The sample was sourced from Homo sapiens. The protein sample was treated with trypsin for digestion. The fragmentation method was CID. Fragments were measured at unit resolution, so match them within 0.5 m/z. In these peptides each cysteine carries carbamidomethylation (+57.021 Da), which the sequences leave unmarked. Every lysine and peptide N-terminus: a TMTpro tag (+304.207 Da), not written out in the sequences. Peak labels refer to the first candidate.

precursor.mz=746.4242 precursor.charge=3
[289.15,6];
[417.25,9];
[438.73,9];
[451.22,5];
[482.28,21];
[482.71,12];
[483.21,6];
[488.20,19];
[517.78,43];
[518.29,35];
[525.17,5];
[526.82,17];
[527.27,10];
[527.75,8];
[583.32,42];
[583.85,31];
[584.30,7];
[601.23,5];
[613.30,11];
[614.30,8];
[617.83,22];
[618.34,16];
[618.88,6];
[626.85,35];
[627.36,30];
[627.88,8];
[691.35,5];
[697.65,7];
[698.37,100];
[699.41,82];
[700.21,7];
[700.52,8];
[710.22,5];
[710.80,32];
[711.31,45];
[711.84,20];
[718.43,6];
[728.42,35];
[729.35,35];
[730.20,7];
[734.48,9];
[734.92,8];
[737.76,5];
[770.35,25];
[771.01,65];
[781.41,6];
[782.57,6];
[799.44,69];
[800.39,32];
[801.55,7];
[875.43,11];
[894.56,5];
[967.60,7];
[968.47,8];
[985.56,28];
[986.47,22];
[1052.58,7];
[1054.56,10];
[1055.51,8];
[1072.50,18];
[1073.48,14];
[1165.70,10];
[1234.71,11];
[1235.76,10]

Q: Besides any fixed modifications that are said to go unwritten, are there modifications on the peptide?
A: No.

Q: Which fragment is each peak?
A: {"289.15": "y2 +NR", "417.25": "y3 +Q", "488.20": "y4 +A", "601.23": "y5 +I", "698.37": "y6 +P", "799.44": "y7 +T", "985.56": "y8 +W", "1072.50": "y9 +S", "894.56": "b5", "1052.58": "b7 +SA", "526.82": "b7++", "1165.70": "b8 +L", "583.85": "b8++", "626.85": "b9++ +S", "875.43": "b13++", "967.60": "y8-H2O", "968.47": "y8-NH3", "1054.56": "y9-H2O", "1234.71": "b9-H2O", "617.83": "b9-H2O++", "710.80": "b10-H2O++", "770.35": "b11++ or y14-H2O++", "800.39": "y7 M+1", "986.47": "y8 M+1", "1055.51": "y9-H2O M+1", "1073.48": "y9 M+1", "1235.76": "b9-H2O M+1"}

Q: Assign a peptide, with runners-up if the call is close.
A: VIYTLSALSWTPIAQNR, probability 0.99

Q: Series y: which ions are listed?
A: y2, y3, y4, y5, y6, y7, y8 and y9.

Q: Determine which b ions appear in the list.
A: b5, b7, b8, b9 and b13.

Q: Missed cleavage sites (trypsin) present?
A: Missed sites: 0.